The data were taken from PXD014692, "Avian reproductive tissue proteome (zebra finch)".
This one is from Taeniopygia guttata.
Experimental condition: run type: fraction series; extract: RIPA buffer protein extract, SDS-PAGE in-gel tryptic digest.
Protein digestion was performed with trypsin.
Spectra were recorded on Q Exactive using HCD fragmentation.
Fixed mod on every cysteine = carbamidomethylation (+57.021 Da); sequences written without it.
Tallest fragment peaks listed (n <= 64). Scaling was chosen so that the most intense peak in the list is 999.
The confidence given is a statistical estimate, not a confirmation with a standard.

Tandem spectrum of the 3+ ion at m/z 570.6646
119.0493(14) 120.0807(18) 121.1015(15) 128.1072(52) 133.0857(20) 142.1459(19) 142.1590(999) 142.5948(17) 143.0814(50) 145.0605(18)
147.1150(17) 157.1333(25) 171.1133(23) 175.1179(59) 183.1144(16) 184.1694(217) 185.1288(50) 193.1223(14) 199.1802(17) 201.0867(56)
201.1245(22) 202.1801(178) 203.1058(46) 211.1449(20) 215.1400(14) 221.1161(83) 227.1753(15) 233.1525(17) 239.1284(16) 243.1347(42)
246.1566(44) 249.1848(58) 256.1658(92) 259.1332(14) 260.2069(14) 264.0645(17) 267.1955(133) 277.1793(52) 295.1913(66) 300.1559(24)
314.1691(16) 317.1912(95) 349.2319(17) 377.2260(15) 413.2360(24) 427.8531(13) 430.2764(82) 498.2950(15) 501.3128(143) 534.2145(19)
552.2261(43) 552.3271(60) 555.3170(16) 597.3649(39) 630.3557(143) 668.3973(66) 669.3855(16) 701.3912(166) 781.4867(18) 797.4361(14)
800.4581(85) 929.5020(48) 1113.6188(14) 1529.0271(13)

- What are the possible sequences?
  {"AALLEVALEVAEAIAAR": "99%"}

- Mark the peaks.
  143.08 = b2; 175.12 = y1; 246.16 = y2; 256.17 = b3; 300.16 = int EVA; 314.17 = int ALE; 317.19 = y3; 413.24 = int LEVA; 430.28 = y4; 498.30 = b5; 501.31 = y5; 597.36 = b6; 630.36 = y6; 668.40 = b7; 701.39 = y7; 781.49 = b8; 800.46 = y8; 929.50 = y9; 1113.62 = y11

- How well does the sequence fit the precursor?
  From the calculated m/z, 570.6647, an error of -0.2 ppm follows.

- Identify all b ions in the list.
  b2, b3, b5, b6, b7 and b8.